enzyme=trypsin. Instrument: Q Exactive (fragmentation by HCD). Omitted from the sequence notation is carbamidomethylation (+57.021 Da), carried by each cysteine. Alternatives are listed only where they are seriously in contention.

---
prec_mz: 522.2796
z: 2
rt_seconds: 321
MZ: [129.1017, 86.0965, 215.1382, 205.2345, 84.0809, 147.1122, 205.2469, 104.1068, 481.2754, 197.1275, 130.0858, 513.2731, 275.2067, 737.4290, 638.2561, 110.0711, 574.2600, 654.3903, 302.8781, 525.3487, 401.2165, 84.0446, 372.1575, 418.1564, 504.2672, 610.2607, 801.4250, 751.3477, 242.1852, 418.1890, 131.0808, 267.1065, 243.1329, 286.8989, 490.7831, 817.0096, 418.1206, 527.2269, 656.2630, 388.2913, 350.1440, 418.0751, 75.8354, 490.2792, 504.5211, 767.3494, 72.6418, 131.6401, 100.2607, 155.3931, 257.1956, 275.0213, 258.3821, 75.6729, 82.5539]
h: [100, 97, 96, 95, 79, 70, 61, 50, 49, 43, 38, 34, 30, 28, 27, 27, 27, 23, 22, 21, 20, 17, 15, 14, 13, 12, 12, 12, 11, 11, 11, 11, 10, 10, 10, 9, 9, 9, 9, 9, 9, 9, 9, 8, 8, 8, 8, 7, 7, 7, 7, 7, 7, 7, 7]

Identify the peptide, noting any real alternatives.
EIM(ox)EHIKK
Certainty: almost certain, 99%

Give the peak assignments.
129.1017 (y1-18); 86.0965 (imm(L/I)); 215.1382 (a2); 84.0809 (imm(K-17)); 147.1122 (y1); 130.0858 (y1-17); 513.2731 (precursor-18^2); 275.2067 (y2); 737.4290 (y6-64); 638.2561 (b5-18); 110.0711 (imm(H)); 654.3903 (y5); 525.3487 (y4); 401.2165 (y6^2); 84.0446 (imm(E-18)); 372.1575 (b3-18); 801.4250 (y6); 751.3477 (b6-18); 242.1852 (int. IK); 267.1065 (int. EH); 243.1329 (b2); 490.7831 (precursor-64^2 iso1); 527.2269 (int. IM(ox)EH); 656.2630 (b5); 388.2913 (y3); 490.2792 (precursor-64^2); 257.1956 (y2-18)

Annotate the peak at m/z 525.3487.
The ion observed at m/z 525.3487 is y4. It represents the last 4 residues (HIKK), charge 1+.

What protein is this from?
Small ribosomal subunit protein mS25 (Mrps25, Q9D125), residues 97 to 104.

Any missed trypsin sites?
1, on the C-terminal side of K7.